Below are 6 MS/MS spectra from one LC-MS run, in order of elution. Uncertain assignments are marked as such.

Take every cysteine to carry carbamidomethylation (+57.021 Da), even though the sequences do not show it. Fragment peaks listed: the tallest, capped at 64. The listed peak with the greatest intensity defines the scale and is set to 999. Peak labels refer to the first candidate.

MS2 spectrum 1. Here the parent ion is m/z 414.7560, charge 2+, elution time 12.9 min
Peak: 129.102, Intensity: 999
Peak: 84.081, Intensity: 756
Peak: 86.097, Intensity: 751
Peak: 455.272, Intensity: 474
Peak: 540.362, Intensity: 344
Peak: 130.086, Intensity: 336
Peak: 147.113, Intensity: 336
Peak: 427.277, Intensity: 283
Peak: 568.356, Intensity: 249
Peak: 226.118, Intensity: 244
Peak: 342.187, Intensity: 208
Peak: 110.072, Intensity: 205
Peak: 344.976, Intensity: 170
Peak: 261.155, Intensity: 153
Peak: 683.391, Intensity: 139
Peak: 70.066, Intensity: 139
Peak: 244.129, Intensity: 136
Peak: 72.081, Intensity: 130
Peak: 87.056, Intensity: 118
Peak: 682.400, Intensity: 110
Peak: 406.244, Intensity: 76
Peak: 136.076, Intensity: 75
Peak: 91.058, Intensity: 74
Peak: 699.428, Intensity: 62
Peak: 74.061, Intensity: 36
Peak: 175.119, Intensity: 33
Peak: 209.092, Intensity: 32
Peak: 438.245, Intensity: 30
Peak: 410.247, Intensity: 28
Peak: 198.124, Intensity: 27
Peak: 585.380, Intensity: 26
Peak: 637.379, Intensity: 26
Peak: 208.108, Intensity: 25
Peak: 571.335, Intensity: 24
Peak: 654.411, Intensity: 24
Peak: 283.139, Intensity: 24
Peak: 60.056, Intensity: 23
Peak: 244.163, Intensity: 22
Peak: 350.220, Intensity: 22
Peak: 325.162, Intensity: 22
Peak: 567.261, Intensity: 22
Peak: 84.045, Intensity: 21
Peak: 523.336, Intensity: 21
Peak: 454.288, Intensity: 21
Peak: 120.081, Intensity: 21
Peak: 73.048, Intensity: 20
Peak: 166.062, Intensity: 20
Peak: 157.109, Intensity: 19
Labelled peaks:
| m/z | ion |
|---|---|
| 147.113 | y1 |
| 261.155 | y2 |
| 244.163 | y4 2+ |
| 342.187 | b3 |
| 455.272 | b4 |
| 568.356 | b5 |
| 682.400 | b6 |
| 129.102 | y1-H2O |
| 130.086 | y1-NH3 |
| 244.129 | y2-NH3 |
| 325.162 | b3-NH3 |
| 438.245 | b4-NH3 |
| 427.277 | a4 |
| 540.362 | a5 |
| 406.244 | precursor-NH3 2+ |
| 84.045 | Q-NH3 immonium |
| 84.081 | K-NH3 immonium |
| 86.097 | L/I immonium |
| 87.056 | N immonium |
Top hit: RGQLLNK
Probability: 55%
Also possible: none close

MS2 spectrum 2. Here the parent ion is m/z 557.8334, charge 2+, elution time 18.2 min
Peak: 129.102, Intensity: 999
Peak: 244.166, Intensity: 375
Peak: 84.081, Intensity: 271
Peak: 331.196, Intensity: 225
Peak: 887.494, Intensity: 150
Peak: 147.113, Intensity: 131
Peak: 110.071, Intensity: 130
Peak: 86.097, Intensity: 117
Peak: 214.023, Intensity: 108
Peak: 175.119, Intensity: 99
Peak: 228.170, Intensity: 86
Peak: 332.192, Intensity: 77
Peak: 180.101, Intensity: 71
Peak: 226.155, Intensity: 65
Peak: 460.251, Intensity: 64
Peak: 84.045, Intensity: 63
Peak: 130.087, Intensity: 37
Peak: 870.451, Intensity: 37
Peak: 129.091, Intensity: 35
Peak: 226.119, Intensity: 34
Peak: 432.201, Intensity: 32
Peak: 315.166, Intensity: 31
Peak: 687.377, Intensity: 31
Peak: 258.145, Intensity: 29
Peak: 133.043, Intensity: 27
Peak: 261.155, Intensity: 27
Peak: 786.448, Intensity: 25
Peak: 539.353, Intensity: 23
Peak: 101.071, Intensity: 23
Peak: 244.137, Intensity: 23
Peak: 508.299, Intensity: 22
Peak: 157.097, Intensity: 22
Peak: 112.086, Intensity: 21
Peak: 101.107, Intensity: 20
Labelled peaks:
| m/z | ion |
|---|---|
| 147.113 | y1 |
| 261.155 | y2 |
| 332.192 | y3 |
| 460.251 | y4 |
| 687.377 | y6 |
| 786.448 | y7 |
| 887.494 | y8 |
| 508.299 | y9 2+ |
| 228.170 | b2 |
| 129.102 | y1-H2O |
| 130.087 | y1-NH3 |
| 315.166 | y3-NH3 |
| 84.045 | Q-NH3 immonium |
| 84.081 | K-NH3 immonium |
| 86.097 | L/I immonium |
| 101.071 | Q immonium |
| 101.107 | K immonium |
Top hit: VKTVNIQANK
Probability: 99%
Also possible: none close

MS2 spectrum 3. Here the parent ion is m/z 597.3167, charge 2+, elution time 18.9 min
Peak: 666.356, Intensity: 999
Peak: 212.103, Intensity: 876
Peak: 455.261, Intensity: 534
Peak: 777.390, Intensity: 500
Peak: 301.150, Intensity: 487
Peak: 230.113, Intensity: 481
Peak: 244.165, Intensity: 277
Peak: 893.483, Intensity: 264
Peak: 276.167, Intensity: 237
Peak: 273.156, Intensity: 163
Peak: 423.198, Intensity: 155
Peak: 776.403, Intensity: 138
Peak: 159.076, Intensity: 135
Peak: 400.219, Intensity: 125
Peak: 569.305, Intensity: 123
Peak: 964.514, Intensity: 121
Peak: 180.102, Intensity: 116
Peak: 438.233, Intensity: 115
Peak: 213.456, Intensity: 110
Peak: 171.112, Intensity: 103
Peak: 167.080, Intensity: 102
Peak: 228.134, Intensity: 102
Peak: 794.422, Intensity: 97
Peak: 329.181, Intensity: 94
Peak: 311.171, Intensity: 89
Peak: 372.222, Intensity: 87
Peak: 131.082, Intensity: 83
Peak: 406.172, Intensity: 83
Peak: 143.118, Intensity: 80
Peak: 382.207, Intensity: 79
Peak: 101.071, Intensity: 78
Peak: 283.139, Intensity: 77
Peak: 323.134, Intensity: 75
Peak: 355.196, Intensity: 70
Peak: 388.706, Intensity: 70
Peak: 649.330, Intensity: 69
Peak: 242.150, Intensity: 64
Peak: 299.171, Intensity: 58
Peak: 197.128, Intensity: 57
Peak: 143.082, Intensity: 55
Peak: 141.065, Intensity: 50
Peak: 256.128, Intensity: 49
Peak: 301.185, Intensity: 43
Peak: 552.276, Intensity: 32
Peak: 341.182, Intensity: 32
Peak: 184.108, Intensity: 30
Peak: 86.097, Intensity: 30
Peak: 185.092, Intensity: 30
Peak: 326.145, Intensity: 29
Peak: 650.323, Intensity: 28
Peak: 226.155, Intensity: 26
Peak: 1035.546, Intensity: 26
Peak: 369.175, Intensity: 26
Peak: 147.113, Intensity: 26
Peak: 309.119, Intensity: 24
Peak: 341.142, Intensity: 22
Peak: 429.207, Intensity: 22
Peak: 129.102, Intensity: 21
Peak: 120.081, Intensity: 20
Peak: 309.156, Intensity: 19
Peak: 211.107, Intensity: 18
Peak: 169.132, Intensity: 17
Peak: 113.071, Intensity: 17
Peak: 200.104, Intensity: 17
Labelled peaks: -
Top hit: none found

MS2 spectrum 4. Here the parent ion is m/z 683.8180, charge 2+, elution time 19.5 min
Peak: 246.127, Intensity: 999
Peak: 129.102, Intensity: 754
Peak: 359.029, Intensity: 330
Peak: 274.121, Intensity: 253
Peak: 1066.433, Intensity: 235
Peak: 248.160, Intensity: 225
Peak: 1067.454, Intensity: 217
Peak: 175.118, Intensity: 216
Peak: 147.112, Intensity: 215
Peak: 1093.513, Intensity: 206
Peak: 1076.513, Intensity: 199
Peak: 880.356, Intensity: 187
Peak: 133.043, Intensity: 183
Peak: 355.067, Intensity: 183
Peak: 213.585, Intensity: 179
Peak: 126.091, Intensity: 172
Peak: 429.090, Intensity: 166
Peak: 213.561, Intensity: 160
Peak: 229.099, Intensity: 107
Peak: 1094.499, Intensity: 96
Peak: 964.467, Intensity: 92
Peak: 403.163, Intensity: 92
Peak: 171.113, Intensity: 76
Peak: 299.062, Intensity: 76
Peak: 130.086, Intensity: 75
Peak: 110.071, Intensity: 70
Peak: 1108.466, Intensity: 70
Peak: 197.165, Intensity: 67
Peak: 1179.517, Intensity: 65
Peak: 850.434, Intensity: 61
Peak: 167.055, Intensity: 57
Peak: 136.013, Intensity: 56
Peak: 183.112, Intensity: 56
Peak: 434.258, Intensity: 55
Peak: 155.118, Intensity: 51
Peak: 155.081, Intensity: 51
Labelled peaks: -
Top hit: no reliable match

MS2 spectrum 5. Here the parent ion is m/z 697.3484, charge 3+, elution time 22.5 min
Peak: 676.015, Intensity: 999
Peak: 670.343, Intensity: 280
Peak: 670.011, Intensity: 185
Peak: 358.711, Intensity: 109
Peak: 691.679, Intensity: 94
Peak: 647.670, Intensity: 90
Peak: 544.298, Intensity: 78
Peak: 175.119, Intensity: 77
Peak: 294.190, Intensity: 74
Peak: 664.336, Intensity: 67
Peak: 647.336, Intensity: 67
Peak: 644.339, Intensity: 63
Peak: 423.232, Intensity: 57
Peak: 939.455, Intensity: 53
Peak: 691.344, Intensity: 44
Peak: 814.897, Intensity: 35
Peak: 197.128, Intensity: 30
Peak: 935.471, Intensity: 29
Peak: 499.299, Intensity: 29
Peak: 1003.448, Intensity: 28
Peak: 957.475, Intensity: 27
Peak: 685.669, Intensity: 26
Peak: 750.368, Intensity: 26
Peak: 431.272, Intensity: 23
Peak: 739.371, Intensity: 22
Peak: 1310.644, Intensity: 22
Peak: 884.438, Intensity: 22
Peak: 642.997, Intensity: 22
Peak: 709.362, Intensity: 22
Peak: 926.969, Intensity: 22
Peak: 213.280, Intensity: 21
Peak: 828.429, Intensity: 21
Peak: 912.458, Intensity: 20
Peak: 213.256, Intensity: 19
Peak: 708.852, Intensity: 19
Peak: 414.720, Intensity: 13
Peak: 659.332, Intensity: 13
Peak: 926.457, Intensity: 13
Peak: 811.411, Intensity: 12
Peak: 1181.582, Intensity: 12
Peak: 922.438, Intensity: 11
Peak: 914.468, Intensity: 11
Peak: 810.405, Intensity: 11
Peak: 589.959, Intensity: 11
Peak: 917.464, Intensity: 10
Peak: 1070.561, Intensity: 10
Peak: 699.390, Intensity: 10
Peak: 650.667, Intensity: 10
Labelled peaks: -
Top hit: not identified

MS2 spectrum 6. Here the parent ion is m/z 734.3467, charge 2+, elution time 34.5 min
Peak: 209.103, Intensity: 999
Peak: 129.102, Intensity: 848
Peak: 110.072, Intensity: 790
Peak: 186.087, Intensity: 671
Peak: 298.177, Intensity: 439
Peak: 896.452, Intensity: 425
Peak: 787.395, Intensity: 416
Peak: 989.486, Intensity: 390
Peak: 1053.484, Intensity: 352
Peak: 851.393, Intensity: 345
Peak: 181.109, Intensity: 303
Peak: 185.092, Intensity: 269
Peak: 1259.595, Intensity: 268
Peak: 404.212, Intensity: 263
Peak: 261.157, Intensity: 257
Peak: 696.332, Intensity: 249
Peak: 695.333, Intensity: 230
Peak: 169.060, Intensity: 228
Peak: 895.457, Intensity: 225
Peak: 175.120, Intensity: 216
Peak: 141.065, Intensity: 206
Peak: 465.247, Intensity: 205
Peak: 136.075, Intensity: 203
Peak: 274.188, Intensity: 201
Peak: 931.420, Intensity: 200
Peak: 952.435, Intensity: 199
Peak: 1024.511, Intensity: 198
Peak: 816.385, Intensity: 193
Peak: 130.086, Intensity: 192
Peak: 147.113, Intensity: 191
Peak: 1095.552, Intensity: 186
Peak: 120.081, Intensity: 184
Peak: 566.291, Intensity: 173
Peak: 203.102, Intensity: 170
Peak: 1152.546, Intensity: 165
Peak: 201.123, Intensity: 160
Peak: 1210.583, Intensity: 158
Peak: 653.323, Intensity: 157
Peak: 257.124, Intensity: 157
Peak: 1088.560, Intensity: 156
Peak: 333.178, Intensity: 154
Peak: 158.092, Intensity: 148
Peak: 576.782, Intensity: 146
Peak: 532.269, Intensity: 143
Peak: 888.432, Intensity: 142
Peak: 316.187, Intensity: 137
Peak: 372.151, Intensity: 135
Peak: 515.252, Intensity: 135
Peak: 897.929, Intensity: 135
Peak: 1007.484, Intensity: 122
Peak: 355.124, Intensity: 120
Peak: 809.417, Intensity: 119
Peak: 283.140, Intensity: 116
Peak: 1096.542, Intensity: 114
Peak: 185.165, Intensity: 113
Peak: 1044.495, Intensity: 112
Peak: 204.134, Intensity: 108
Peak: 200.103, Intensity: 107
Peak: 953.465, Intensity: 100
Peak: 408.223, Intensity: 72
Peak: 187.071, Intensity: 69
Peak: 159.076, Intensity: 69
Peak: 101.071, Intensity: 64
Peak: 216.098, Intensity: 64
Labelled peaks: -
Top hit: unassigned

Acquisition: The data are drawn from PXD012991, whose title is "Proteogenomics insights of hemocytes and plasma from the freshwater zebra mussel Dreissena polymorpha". In terms of species, the sample is from Dreissena polymorpha. Proteolysis was carried out with trypsin. The peptides were measured on Q Exactive.